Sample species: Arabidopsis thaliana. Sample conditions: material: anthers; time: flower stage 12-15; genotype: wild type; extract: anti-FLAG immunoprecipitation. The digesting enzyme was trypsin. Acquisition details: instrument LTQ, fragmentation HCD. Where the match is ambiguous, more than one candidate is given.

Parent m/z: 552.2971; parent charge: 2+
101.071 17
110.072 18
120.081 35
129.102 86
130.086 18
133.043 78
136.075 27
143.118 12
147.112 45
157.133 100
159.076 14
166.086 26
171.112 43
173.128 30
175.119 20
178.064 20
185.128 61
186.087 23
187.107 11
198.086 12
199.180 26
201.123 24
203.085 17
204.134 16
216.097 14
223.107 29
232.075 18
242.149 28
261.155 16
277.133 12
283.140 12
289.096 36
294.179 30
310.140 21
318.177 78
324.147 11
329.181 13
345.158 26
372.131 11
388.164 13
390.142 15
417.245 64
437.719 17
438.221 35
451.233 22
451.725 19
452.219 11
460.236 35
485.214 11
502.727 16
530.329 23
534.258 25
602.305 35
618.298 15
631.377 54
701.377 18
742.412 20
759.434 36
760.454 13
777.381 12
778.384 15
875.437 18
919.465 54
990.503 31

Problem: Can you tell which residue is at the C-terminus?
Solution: K, that is, lysine.

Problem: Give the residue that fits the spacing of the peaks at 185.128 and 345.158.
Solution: A gap of 160.030 fits cysteine (C) with carbamidomethylation, residue mass 160.031.

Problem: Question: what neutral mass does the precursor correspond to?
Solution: Using (m/z − 1.00728) × 2, the mass is 1102.580 Da.

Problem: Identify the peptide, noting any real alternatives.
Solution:
1. LAC[+57.0215]QTIVGNK (very high, 99%)

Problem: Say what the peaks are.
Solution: {"y1": 147.112, "y2": 261.155, "y3": 318.177, "y4": 417.245, "y5": 530.329, "y6": 631.377, "y7": 759.434, "y8": 919.465, "y8++": 460.236, "y9": 990.503, "b2": 185.128, "b3": 345.158, "y1-H2O": 129.102, "y1-NH3": 130.086, "y7-NH3": 742.412, "y8-H2O++": 451.233, "y8-NH3++": 451.725, "a2": 157.133, "internal C[+57.0215]QT-H2O": 372.131, "internal C[+57.0215]QT": 390.142, "imm Q": 101.071, "imm C(cam)": 133.043}

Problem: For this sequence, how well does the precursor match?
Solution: Computed m/z 552.2975, giving -0.8 ppm error.

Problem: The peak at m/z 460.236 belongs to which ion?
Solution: m/z 460.236 is assigned as y8++, that is, the last 8 residues (CQTIVGNK), charge 2+.

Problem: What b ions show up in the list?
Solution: b2 and b3.